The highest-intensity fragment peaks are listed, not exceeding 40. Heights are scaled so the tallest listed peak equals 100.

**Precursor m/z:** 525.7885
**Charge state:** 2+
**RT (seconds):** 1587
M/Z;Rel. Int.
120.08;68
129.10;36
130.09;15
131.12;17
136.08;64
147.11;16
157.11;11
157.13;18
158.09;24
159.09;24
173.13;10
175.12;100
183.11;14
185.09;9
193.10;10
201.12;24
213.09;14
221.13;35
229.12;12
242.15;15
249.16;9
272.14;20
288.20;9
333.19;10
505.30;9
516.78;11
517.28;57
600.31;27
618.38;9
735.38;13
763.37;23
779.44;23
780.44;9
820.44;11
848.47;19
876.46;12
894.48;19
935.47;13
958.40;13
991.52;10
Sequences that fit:
1. RDLSQYIR (confidence 0.98)
Modified residues: none
Molecular formula: C45H75N15O14
Calculated monoisotopic mass: 1049.5618 Da
Bonds covered: 5 of 7
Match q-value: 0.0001
Neutral mass: 1049.562 Da
Order not fixed by the main ion series: L3-Q5
Peak annotations: 136.08: immonium Y, 157.11: y1-H2O, 158.09: y1-NH3, 173.13: internal LS-CO, 175.12: y1, 183.11: internal LS-H2O, 201.12: internal LS, 229.12: internal DL, 272.14: b2, 288.20: y2, 516.78: prec-H2O(2+), 517.28: prec-NH3(2+), 600.31: b5, 735.38: a6, 763.37: b6, 779.44: y6, 848.47: a7, 876.46: b7, 894.48: y7

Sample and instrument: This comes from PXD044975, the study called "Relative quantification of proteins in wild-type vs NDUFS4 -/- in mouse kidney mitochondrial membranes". The sample was taken from Mus musculus. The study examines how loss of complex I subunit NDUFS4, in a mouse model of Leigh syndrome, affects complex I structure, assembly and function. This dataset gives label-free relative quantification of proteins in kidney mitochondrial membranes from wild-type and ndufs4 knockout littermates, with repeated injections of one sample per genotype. Sample details: material: kidney mitochondrial membranes; genotype: Ndufs4 knockout (-/-); health: Leigh syndrome model; time: age 4-5 weeks. Protease: trypsin. Instrument: Q Exactive HF, HCD.